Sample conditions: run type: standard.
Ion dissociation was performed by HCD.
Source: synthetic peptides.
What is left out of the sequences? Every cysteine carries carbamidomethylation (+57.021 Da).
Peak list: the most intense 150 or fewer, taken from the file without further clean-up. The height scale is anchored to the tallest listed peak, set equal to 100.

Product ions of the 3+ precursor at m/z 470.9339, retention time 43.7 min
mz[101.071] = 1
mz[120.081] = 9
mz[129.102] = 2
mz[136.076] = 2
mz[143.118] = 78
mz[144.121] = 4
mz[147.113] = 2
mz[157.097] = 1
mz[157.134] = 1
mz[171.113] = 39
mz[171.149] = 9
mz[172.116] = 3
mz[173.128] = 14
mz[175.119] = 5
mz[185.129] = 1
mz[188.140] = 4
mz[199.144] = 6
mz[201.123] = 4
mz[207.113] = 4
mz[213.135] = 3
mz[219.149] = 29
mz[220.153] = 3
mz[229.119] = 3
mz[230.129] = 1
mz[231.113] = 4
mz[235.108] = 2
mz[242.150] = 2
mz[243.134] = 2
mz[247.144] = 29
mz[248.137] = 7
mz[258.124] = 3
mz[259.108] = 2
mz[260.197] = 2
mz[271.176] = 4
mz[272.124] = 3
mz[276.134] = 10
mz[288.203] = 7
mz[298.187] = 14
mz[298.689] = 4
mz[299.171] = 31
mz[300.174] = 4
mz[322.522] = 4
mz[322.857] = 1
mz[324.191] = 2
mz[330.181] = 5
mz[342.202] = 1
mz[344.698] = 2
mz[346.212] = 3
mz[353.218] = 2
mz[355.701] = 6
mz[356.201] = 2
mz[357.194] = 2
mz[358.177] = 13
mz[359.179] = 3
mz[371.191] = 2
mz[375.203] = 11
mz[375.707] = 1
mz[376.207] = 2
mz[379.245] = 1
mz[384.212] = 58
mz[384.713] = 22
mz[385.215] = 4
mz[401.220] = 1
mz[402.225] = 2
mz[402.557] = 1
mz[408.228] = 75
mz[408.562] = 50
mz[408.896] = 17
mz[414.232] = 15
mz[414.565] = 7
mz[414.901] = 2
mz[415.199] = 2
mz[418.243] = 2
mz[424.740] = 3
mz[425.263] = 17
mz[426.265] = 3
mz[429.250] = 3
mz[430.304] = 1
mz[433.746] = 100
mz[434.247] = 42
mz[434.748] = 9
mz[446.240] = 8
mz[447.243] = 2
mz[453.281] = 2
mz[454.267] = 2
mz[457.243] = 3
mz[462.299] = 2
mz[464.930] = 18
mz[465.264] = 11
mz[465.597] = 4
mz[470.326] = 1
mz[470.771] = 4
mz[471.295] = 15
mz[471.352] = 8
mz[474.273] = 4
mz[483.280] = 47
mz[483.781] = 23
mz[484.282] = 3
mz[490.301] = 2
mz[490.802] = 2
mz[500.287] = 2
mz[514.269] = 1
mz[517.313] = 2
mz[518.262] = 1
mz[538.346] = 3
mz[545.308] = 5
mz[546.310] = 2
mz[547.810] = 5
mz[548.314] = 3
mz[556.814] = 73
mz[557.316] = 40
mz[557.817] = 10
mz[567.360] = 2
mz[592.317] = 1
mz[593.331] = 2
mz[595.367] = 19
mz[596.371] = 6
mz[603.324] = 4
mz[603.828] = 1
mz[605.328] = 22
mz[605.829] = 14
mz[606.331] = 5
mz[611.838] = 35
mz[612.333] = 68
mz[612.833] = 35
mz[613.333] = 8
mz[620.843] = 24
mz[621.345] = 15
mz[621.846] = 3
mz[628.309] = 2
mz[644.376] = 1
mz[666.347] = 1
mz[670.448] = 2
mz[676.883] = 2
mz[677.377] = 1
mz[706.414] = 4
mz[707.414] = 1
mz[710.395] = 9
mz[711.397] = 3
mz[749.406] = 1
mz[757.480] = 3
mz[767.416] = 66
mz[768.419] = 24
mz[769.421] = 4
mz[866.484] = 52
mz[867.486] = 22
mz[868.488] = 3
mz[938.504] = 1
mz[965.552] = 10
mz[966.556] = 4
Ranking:
* GLQFVVGDGLHLR 99%
Modifications: none | Elemental formula: C64H103N19O17 | Precursor mass error: +1.4 ppm | Matched intensity: 78% | Backbone bonds with an ion: 11 of 12 | Observed mass: 1409.780 Da | Order taken from the database: G1-L2
Annotation:
101.071: imm Q
120.081: imm F
129.102: int(VG-CO)
143.118: a2
144.121: a2 iso1
157.097: int(VG)
171.113: b2
171.149: int(VV-CO)
172.116: b2 iso1
175.119: y1
199.144: int(VV)
213.135: y3++
219.149: int(FV-CO)
220.153: int(FV-CO) iso1
242.150: int(LQ)
247.144: int(FV)
248.137: int(QF-CO)
271.176: a3
272.124: int(VGD)
276.134: int(QF)
288.203: y2
298.187: y5++
298.689: y5++ iso1
299.171: b3
300.174: b3 iso1
346.212: int(FVV)
355.701: y6++
356.201: y6++ iso1
371.191: int(VVGD)
375.203: y7-H2O++
375.707: y7-H2O++ iso1
384.212: y7++
384.713: y7++ iso1
385.215: y7++ iso2
414.232: y11+++
414.565: y11+++ iso1
414.901: y11+++ iso2
418.243: a4
424.740: y8-H2O++
425.263: y3
426.265: y3 iso1
433.746: y8++
434.247: y8++ iso1
434.748: y8++ iso2
446.240: b4
447.243: b4 iso1
464.930: prec-H2O+++
465.264: prec-H2O+++ iso1
465.597: prec-H2O+++ iso2
474.273: y9-H2O++
483.280: y9++
483.781: y9++ iso1
484.282: y9++ iso2
517.313: a5
538.346: y4
545.308: b5
546.310: b5 iso1
547.810: y10-H2O++
548.314: y10-H2O++ iso1
556.814: y10++
557.316: y10++ iso1
557.817: y10++ iso2
595.367: y5
596.371: y5 iso1
611.838: y11-H2O++
612.333: y11-NH3++
612.833: y11-NH3++ iso1
613.333: y11-NH3++ iso2
620.843: y11++
621.345: y11++ iso1
621.846: y11++ iso2
644.376: b6
710.395: y6
711.397: y6 iso1
749.406: y7-H2O
767.416: y7
768.419: y7 iso1
769.421: y7 iso2
866.484: y8
867.486: y8 iso1
868.488: y8 iso2
965.552: y9
966.556: y9 iso1